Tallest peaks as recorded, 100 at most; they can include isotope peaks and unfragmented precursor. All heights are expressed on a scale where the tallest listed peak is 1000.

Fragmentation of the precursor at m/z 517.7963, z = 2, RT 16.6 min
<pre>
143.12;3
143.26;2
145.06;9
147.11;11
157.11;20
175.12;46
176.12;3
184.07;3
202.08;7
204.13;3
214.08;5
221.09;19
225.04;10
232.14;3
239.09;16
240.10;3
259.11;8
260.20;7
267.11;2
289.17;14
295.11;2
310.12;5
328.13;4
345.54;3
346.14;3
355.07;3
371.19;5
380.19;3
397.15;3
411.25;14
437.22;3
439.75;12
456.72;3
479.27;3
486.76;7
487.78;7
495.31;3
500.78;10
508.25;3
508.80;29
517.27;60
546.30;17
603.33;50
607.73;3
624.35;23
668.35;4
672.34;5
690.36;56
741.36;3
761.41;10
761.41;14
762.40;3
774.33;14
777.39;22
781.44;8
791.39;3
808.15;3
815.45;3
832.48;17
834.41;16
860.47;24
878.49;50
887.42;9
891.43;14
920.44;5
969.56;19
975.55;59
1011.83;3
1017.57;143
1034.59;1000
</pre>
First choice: RPLQEHVR
Estimated confidence: 90%
Modified residues: none | Calculated mass: 1033.5781 Da | Error: -0.1 ppm | Intensity explained: 64% | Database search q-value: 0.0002 | Protein: Agrin (AGRN, O00468) | Position in protein: 1239-1246 | Observed mass: 1033.578 Da | Stretches of unproven order: none
Peak identities: {"157.11": "y1-H2O", "175.12": "y1", "176.12": "y1 M+1", "411.25": "y3", "439.75": "y7(2+)", "495.31": "b4", "508.80": "p-H2O(2+)", "624.35": "b5", "668.35": "y5", "761.41": "b6", "781.44": "y6", "832.48": "a7", "860.47": "b7", "878.49": "y7", "1034.59": "p"}

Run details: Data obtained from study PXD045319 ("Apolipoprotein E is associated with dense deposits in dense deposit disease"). Biological source: Homo sapiens. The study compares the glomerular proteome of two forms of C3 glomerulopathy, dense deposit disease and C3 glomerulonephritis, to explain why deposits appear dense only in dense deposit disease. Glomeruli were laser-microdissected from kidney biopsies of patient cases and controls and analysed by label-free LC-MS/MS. Conditions of this sample: material: laser-microdissected glomeruli (FFPE kidney biopsy); clinical group: C3 glomerulonephritis. Protease: trypsin.